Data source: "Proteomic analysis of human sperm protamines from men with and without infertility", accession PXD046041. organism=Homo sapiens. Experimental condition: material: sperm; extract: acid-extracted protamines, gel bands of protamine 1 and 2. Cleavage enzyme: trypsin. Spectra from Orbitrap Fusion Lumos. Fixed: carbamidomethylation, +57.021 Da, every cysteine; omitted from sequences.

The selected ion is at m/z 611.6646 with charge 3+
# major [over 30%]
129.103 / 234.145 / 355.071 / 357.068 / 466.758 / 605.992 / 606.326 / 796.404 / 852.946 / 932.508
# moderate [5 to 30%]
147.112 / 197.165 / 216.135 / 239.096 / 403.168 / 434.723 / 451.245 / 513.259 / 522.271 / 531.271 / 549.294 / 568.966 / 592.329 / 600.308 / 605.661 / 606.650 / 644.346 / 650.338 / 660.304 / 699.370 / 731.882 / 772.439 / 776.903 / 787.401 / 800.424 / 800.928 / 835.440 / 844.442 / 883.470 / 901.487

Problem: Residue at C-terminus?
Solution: K, lysine.

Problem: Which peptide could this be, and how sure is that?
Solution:
1. KLECLKEPGKTSVESK | 99%

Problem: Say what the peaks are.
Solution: y(1) 147.112, y(2) 234.145, y(5) 549.294, y(6) 650.338, y(9) 932.508, y(9)^2 466.758, y(10)^2 531.271, y(13)^2 731.882, y(14)^2 796.404, y(15)^2 852.946, y(15)^3 568.966, b(5) 644.346, b(6) 772.439, b(7) 901.487, b(7)^2 451.245, b(10)^2 592.329, b(14)^2 800.424, y(1)-H2O 129.103, y(2)-H2O 216.135, y(10)-H2O^2 522.271, y(14)-H2O^2 787.401, y(15)-NH3^2 844.442, b(7)-H2O 883.470, precursor-H2O^3 605.661, precursor-NH3^3 605.992, int LEC 403.168, precursor-NH3^3 iso1 606.326, b(14)^2 iso1 800.928